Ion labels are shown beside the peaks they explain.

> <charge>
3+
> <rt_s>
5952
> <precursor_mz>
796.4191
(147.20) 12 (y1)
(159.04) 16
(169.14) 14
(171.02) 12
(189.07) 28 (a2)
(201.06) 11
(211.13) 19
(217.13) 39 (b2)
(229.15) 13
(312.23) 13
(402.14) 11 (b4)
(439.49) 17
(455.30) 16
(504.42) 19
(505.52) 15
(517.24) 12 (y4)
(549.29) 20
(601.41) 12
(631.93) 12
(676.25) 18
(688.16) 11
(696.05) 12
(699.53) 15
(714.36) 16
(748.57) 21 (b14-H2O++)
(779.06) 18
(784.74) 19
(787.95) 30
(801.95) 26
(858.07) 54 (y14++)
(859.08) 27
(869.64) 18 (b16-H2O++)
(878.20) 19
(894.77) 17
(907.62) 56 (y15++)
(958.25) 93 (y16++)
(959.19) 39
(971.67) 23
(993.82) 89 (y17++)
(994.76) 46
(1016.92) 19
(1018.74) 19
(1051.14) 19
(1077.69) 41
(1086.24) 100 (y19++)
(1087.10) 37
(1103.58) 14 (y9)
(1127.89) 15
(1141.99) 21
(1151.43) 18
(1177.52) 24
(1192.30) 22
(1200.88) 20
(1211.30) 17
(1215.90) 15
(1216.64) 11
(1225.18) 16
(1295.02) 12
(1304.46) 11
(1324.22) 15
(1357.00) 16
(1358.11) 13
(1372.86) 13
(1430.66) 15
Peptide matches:
#1 SEGQATVIQQLEQTIEDLRTK (confidence 90%)
PTMs: none
Mass error: +0.6 ppm
Matched intensity: 37%
Cleavages seen: 8 of 20
From protein: Formin-2 (Fmn2, Q9JL04)
Organism: Mus musculus

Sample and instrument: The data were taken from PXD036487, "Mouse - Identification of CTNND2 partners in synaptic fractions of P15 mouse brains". The material is from Mus musculus. Recorded for this sample: strain: Swiss; material: brain synaptic membrane fraction; time: postnatal day 15. The peptides result from digestion with trypsin. Note that the data were acquired on Orbitrap Fusion with HCD fragmentation. Low-resolution MS/MS; allow 0.5 m/z on fragment masses.